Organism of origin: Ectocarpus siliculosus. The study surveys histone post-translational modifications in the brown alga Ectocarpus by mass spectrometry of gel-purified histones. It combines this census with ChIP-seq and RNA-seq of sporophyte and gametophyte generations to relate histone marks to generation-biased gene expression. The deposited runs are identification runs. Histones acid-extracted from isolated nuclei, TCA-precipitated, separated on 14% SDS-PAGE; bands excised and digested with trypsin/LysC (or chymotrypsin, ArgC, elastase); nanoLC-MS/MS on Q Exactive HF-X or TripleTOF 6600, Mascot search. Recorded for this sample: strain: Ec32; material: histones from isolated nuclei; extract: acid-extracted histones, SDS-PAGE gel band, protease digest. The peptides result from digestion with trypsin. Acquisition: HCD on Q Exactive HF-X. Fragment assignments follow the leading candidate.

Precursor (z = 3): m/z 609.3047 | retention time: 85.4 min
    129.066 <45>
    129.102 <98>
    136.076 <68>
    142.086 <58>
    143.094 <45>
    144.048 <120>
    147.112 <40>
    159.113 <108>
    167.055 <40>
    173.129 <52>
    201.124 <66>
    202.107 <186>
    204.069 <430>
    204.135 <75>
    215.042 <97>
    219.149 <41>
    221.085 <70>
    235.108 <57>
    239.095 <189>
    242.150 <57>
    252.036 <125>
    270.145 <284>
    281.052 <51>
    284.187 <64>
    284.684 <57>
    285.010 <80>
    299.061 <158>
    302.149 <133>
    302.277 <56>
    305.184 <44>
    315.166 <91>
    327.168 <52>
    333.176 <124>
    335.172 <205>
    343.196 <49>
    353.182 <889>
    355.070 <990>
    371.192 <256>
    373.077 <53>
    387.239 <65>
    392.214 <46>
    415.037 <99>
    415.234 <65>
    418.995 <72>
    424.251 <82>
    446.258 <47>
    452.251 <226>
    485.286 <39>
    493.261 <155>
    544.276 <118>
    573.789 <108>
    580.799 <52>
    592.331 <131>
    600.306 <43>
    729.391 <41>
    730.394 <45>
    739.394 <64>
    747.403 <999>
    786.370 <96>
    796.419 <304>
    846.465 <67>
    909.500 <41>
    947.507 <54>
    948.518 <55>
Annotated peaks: 147.112 = y1 +K; 305.184 = y3 +GT; 392.214 = y4 +S; 493.261 = y5 +T; 592.331 = y6 +V; 739.394 = y7 +F; 796.419 = y8 +G; 909.500 = y9 +L; 600.306 = b6; 786.370 = b8 +AD; 129.102 = y1-H2O; 446.258 = y9-H2O 2+
Top hit: TAINEAADMLGFVTSGTK [90%]
Mods: none
Chemical formula: C78H128N20O28S
Monoisotopic mass: 1824.8928 Da
Precursor error: -0.3 ppm
Cleavages seen: 10 of 17
From protein: Profilin (PFN1, D8LT76)
Protein positions: 57-74
Species: Ectocarpus siliculosus